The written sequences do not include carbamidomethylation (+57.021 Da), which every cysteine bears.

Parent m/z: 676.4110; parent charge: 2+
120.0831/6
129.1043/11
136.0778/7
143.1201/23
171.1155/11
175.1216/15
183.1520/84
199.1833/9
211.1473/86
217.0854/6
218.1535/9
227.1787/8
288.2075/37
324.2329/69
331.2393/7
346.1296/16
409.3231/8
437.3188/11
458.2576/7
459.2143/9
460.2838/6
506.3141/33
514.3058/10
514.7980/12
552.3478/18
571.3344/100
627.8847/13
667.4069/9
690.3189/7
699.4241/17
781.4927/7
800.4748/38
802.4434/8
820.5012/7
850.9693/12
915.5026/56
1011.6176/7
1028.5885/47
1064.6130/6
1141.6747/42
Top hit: PILLDTKGPEIR
Reliability: 99%
Molecular formula: C61H106N16O18
Precursor mass error: +15.0 ppm
Intensity explained: 70%
Backbone bonds with an ion: 10 of 11
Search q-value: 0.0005
Precursor neutral mass: 1350.807 Da
Cleavage: one end was not made by the enzyme
Residues the ladder does not order: P9-E10
Peaks accounted for: {"y1": 175.1216, "y2": 288.2075, "y4": 514.3058, "y6": 699.4241, "y7": 800.4748, "y8": 915.5026, "y8²⁺": 458.2576, "y9": 1028.5885, "y9²⁺": 514.7980, "y10": 1141.6747, "y11²⁺": 627.8847, "b2": 211.1473, "b3": 324.2329, "b4": 437.3188, "b5": 552.3478, "b7": 781.4927, "b10": 1064.6130, "b8-H2O": 820.5012, "a2": 183.1520, "a4": 409.3231, "precursor-H2O²⁺": 667.4069, "internal IL-CO": 199.1833, "internal DT": 217.0854, "internal IL": 227.1787}

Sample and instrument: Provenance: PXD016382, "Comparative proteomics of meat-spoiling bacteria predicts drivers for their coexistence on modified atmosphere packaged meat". Experimental condition: material: bacterial cells; medium: meat simulation medium; time: exponential growth phase. Proteolysis: trypsin. Spectra were acquired by HCD fragmentation; the instrument was Q Exactive HF-X.